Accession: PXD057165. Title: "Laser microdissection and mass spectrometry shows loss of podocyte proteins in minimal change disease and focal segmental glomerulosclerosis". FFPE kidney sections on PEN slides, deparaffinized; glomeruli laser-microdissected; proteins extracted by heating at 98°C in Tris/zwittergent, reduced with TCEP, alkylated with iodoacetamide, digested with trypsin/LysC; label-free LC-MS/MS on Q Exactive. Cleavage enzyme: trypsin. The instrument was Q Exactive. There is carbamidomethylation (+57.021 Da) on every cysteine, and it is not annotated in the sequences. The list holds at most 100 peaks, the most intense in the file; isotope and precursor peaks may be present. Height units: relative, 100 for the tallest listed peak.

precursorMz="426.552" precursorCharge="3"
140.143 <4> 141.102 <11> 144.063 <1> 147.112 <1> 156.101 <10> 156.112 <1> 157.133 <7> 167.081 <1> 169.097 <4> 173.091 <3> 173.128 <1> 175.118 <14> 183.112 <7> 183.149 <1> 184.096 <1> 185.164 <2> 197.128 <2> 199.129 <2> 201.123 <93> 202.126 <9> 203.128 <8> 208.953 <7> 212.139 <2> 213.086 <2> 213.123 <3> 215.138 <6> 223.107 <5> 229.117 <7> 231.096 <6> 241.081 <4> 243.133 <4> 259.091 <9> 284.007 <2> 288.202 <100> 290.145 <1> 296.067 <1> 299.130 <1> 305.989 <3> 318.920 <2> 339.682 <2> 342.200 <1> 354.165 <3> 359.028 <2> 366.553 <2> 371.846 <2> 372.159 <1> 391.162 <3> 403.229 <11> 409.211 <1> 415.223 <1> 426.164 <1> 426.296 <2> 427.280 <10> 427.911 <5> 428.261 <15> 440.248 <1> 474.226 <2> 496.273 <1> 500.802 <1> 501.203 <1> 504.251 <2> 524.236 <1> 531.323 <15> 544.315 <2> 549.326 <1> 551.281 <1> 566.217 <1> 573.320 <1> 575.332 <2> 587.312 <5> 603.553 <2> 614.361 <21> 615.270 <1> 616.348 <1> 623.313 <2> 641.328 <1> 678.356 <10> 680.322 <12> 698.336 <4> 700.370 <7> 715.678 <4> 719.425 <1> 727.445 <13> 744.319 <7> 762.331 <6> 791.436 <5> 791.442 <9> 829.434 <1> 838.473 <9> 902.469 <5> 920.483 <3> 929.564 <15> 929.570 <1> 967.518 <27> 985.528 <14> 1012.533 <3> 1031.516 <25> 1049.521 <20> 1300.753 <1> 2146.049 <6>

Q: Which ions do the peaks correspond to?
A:
| m/z | ion |
|---|---|
| 175.118 | y1 |
| 201.123 | a2 |
| 202.126 | a2 iso1 |
| 215.138 | int(IE-CO) |
| 229.117 | b2 |
| 231.096 | int(EE-CO) |
| 241.081 | int(EE-H2O) |
| 243.133 | int(IE) |
| 259.091 | int(EE) |
| 288.202 | y2 |
| 339.682 | y5^2 |
| 391.162 | int(M[Oxidation]KD) |
| 403.229 | y3 |
| 531.323 | y4 |
| 614.361 | y5-CH4SO |
| 678.356 | y5 |
| 727.445 | y6-CH4SO |
| 791.442 | y6 |
| 902.469 | y7-H2O |
| 920.483 | y7 |
| 985.528 | y8-CH4SO |
| 1031.516 | y8-H2O |
| 1049.521 | y8 |

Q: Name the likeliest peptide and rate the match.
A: DIEEIM[Oxidation]KDIR
Posterior probability: 0.99
Other candidates: nothing close

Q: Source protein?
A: Laminin subunit gamma-1 (LAMC1, P11047), residues 1578 to 1587.

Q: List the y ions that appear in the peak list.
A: y1, y2, y3, y4, y5, y6, y7 and y8.

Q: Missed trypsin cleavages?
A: Yes; the enzyme missed 1, after K7.